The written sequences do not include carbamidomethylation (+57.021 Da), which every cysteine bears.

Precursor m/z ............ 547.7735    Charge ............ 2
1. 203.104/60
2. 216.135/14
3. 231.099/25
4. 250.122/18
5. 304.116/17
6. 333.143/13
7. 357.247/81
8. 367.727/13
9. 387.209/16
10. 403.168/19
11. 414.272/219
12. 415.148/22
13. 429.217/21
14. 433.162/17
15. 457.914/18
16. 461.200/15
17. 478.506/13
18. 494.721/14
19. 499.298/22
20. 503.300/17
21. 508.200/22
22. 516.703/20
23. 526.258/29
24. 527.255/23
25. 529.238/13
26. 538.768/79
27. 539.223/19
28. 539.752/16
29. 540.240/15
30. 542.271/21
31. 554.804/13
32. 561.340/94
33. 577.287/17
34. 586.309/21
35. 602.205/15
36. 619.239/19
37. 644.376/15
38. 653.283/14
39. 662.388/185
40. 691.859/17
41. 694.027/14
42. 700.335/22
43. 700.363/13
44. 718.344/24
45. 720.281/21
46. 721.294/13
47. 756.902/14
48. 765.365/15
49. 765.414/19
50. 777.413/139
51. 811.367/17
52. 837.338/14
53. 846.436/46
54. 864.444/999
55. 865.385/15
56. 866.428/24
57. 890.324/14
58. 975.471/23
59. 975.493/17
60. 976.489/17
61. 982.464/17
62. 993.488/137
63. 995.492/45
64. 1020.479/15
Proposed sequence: TESDTFGPIK
How sure: near certain
Not ruled out: -
Formula: C48H75N11O18 | Calculated mass: 1093.5292 Da | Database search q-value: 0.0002 | Order not shown by the fragments: P8-K10
Interpreted peaks: 864.44 = y8; 414.27 = y4; 662.39 = y6; 777.41 = y7; 993.49 = y9; 561.34 = y5; 357.25 = y3; 538.77 = prec-H2O++; 203.10 = a2; 846.44 = y8-H2O; 231.10 = b2; 975.47 = y9-H2O; 415.15 = b4-H2O; 720.28 = b7-H2O; 304.12 = SDT internal; 433.16 = b4; 644.38 = y6-H2O

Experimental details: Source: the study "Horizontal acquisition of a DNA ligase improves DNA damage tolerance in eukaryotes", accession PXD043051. Sample organism: Adineta vaga. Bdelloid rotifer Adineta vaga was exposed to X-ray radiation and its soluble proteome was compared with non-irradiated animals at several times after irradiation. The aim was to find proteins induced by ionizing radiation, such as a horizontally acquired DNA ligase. Recorded for this sample: material: whole animal soluble protein extract. Proteins were cut into peptides with trypsin. MS used: timsTOF Pro.